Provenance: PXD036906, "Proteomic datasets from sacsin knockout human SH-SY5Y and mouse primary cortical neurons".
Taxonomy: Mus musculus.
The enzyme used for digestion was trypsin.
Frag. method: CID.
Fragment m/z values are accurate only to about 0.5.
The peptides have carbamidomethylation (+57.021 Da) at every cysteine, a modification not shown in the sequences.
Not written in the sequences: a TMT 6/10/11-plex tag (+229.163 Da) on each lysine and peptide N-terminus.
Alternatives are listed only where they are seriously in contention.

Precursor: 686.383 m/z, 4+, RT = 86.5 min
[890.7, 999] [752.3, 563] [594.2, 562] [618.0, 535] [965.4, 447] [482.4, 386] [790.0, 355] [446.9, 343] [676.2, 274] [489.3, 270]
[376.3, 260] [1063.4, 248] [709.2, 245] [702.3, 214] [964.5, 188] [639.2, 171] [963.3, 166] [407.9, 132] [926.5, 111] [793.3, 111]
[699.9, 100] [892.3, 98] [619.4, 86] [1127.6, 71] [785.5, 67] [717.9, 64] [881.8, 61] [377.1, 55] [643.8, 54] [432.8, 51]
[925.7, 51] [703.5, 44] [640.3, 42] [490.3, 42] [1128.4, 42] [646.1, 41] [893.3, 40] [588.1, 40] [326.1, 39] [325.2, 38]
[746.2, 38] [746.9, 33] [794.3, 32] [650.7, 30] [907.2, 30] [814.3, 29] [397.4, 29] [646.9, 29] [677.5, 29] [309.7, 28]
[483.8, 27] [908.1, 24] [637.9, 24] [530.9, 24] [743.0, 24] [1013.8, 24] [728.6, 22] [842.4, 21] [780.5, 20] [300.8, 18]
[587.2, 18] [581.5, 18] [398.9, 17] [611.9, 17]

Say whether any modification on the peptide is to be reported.
None.

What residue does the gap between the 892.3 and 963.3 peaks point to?
Gap: 71.0 | Match: alanine (A) | Residue mass: 71.0

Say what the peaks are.
376.3 = y1+ | 489.3 = y2+ | 618.0 = y3+ | 814.3 = y5+ | 407.9 = y5++ | 785.5 = y11++ | 890.7 = y13++ | 594.2 = y13+++ | 926.5 = y14++ | 702.3 = y17+++ | 639.2 = b3+ | 793.3 = b5+ | 892.3 = b6+ | 963.3 = b7+ | 482.4 = b7++ | 717.9 = b11++ | 907.2 = b14++ | 965.4 = b15++ | 1063.4 = b17++ | 1127.6 = b18++ | 490.3 = y2+ isotope | 640.3 = b3+ isotope | 794.3 = b5+ isotope | 893.3 = b6+ isotope

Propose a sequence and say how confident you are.
FYVPGVAPINFHQNDPVEIK
How sure: near certain

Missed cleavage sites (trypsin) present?
None were missed.

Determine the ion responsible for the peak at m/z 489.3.
The peak at m/z 489.3 comes from y2+, that is, the last 2 residues (IK), charge 1+.